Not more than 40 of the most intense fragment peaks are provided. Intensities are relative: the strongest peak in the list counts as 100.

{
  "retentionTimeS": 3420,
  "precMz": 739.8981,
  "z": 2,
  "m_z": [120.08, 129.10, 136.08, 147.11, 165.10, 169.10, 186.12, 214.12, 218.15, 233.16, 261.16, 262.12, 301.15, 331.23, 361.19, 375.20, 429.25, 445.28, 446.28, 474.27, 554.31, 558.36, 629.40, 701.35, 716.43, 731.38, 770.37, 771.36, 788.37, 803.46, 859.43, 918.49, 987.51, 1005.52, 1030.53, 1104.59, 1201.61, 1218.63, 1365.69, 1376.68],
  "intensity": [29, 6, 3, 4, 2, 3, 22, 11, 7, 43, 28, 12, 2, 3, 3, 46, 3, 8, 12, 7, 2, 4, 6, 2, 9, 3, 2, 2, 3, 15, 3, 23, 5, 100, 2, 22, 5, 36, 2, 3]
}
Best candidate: LFNVSDSSALNLAK, 99%
Mods: none; Theoretical neutral mass: 1477.7777 Da; Bond coverage: 12 of 13; Protein: Double-stranded RNA-specific adenosine deaminase (ADAR, P55265); Precursor neutral mass: 1477.782 Da
Explained peaks: 120.08 immonium F | 129.10 y1-18 | 147.11 y1 | 186.12 internal NV-28 | 214.12 internal NV | 218.15 y2 | 233.16 a2 | 261.16 b2 | 262.12 internal FN | 301.15 internal NVS | 331.23 y3 | 361.19 internal FNV | 375.20 b3 | 445.28 y4 | 446.28 a4 | 474.27 b4 | 558.36 y5 | 629.40 y6 | 716.43 y7 | 731.38 p-17^2+ | 803.46 y8 | 918.49 y9 | 987.51 y10-18 | 1005.52 y10 | 1104.59 y11 | 1201.61 y12-17 | 1218.63 y12

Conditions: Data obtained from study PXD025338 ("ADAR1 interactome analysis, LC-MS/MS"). The sample derives from Homo sapiens. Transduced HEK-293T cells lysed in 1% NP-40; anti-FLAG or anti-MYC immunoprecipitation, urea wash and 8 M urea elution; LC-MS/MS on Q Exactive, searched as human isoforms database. Sample details: strain: HEK-293T; material: cells. The proteins were cleaved with trypsin. Acquisition details: instrument Q Exactive, fragmentation HCD.